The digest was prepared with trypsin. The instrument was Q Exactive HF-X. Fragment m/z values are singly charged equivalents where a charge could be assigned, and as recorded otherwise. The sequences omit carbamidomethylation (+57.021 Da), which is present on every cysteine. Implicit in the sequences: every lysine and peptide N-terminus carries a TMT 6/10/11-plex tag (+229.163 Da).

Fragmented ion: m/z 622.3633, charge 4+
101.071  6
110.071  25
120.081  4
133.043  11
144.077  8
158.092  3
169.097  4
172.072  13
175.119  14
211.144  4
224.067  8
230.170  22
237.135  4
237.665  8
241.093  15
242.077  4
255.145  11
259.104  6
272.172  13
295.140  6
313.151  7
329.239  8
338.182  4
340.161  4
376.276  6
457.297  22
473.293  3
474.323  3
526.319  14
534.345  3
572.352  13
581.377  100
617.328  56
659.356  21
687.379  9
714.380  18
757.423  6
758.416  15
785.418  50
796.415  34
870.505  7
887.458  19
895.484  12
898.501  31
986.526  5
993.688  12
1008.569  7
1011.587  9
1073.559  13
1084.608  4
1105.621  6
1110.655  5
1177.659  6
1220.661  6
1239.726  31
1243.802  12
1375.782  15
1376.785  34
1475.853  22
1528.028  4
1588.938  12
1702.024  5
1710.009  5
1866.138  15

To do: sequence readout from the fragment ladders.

Given a precursor m/z of 622.3633 and a charge of 4+, the neutral mass equals 2485.424 Da.

y series from the C-terminal end, starting value H2O + H+ (19.018):
y1 175.119: +156.101 = R
y2 272.172: +97.053 = P
y? 581.377: +309.205 = an open gap
y? 1239.726: +658.349 = an open gap
y? 1376.785: +137.059 = H
y? 1475.853: +99.068 = V
y? 1588.938: +113.085 = L/I
y? 1702.024: +113.086 = L/I
What remains between the final y ion and the whole peptide (MH+)? 784.41 = an open gap

b fragments, read from the N-terminus, starting with one proton (1.007):
b1 329.239: +328.232 = V with the terminal +229.16
b2 457.297: +128.058 = Q
b3 617.328: +160.031 = C(+57.02)
b4 714.380: +97.052 = P
b5 785.418: +71.038 = A
b6 898.501: +113.083 = L/I
b7 1011.587: +113.086 = L/I
b8 1110.655: +99.068 = V

Putting the steps together: VQCPALLVH{658.349}{309.205}PR. This is not a full sequence. L = Leu or Ile.

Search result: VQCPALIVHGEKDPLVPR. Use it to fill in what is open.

- GEK(tmt)D: calculated 658.349, observed 658.349
- PLV: calculated 309.205, observed 309.205
Whole peptide: calculated 2485.424 Da, measured 2485.424.

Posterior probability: 0.99
What each peak is: 101.071: imm Q; 110.071: imm H; 133.043: imm C(cam); 158.092: y1-NH3; 169.097: int PA; 175.119: y1; 211.144: int PL; 230.170: whole tag; 237.135: int VH; 255.145: y2-NH3; 272.172: y2; 329.239: b1; 457.297: b2; 473.293: int KD; 581.377: y5; 617.328: b3; 659.356: int GEKD; 714.380: b4; 757.423: a5; 785.418: b5; 870.505: a6; 898.501: b6; 1011.587: b7; 1110.655: b8; 1239.726: y9; 1376.785: y10; 1475.853: y11; 1588.938: y12; 1702.024: y13